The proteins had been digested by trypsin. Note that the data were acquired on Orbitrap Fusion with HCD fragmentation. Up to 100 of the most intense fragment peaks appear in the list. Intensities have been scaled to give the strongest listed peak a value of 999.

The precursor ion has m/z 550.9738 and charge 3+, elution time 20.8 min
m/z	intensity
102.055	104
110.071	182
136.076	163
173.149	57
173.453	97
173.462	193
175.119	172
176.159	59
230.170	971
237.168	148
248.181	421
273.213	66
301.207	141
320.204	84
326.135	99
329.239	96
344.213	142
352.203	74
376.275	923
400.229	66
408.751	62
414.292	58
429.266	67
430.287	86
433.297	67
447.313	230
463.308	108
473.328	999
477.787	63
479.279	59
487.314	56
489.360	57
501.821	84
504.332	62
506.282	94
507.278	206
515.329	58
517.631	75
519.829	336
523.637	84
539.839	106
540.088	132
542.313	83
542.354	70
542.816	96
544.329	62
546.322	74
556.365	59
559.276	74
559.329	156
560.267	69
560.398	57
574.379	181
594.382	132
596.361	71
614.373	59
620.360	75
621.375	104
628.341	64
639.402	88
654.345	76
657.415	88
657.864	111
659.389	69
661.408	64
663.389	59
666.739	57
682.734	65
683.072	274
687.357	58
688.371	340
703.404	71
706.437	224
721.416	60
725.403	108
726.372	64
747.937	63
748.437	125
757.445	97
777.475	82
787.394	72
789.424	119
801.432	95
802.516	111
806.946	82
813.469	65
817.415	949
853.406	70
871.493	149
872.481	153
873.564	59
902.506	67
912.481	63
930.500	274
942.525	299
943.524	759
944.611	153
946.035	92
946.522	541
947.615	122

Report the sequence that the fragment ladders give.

The neutral mass calculated from the precursor m/z 550.9738 and charge 3+ is 1649.900 Da.

From a start of water plus a proton (19.018), the y ions read from the C-terminal end:
y1 376.275: +357.257 = K(+229.16)
y2 473.328: +97.053 = P
y3 574.379: +101.051 = T
y4 721.416: +147.037 = M(+15.99)
Delta mass, final y ion to intact peptide (MH+): 929.49 = residues left unassigned

b fragments, read from the N-terminus, starting with one proton (1.007):
b1 329.239: +328.232 = V with the terminal +229.16
b2 430.287: +101.048 = T
b3 559.329: +129.042 = E
b4 688.371: +129.042 = E
b5 817.415: +129.044 = E
b6 930.500: +113.085 = L/I

We match the spectrum to (+229.16)-VTEEELM(+15.99)TPK(+229.16), calculated mass 1649.895 Da. These steps cannot tell L from I.

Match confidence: very high, 99%
Annotated peaks: 102.06 is Imm-E, 230.17 is tag ion, 237.17 is y2++, 329.24 is b1, 352.20 is y4-H2O++, 376.28 is y1, 430.29 is b2, 473.33 is y2, 556.37 is y3-H2O, 559.33 is b3, 574.38 is y3, 657.42 is y4-CH4SO, 688.37 is b4, 703.40 is y4-H2O, 721.42 is y4, 789.42 is a5, 817.42 is b5, 902.51 is a6, 912.48 is b6-H2O, 930.50 is b6